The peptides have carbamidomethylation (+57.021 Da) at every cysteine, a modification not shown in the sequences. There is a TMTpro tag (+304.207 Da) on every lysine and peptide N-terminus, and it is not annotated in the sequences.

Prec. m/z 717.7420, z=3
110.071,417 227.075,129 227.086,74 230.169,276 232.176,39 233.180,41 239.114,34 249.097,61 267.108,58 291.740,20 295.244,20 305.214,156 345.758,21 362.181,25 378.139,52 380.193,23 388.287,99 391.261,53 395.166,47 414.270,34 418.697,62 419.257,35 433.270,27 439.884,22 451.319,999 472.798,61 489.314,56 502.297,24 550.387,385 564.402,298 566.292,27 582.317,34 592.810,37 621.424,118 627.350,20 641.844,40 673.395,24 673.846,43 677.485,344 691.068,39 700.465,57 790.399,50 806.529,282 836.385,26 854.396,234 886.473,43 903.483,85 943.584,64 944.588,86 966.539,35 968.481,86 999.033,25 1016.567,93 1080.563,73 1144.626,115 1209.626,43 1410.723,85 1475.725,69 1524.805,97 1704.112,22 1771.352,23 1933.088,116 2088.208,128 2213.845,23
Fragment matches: y(1) +K 451.319, y(2) +I 564.402, y(3) +L 677.485, y(4) +E 806.529, y(5) +H 943.584, b(1) +N 419.257, b(2) +M[Oxidation] 566.292, b(5) +SNS 854.396, b(7) +LL 1080.563, b(5)-CH4SO 790.399, b(5)-H2O 836.385, b(6)-CH4SO 903.483, b(7)-CH4SO 1016.567, b(8)-CH4SO 1144.626, b(10)-CH4SO 1410.723, a(1) 391.261, int(HE-CO) 239.114, int(HE-H2O) 249.097, int(HE) 267.108, int(HEL-H2O) 362.181, int(HEL) 380.193, int(QHE) 395.166, imm H 110.071, cleaved tag 305.214
ID: NM[Oxidation]SNSLLQHELIK
Est. probability: 0.99
Modified residues: oxidation on M2; Monoisotopic mass: 2150.2015 Da; Precursor mass error: +1.3 ppm; Intensity explained: 58%; Bonds covered: 9 of 12; Residues the ladder does not order: S3-S5

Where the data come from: Cleavage enzyme: trypsin. The measurements were made on Orbitrap Exploris 480. Peaks come from MaxQuant's processed lists, in which most multiply charged fragments are given as 1+.